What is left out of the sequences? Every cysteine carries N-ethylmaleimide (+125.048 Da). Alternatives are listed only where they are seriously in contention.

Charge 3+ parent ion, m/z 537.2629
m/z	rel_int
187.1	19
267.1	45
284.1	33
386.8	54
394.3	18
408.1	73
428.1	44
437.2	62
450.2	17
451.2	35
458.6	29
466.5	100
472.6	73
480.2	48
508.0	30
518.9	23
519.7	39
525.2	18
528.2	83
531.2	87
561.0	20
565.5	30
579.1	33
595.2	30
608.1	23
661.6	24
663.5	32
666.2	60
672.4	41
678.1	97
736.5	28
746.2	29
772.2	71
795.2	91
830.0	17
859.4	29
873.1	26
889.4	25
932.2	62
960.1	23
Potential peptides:
- HEQALVHEADAYAR - secure
Modifications: none; Elemental formula: C69H104N22O23; Monoisotopic mass: 1608.7645 Da; Mass error: +1.5 ppm; Explained intensity: 57%; Bonds covered: 9 of 13; Precursor neutral mass: 1608.767 Da; Residues the ladder does not order: A4-L5, A11-R14
Fragment ions:
267.1  b2
408.1  b7(2+)
466.5  y8(2+)
472.6  b8(2+)
480.2  y4
508.0  b9(2+)
531.2  precursor-H2O(3+)
561.0  b5-H2O
565.5  b10(2+)
579.1  b5
595.2  y5
608.1  y11(2+)
666.2  y6
672.4  y12(2+)
678.1  b6
736.5  y13(2+)
795.2  y7
932.2  y8

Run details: Protease: trypsin. MS/MS on Orbitrap Fusion Lumos, fragmentation by HCD. Fragment m/z values are accurate only to about 0.5.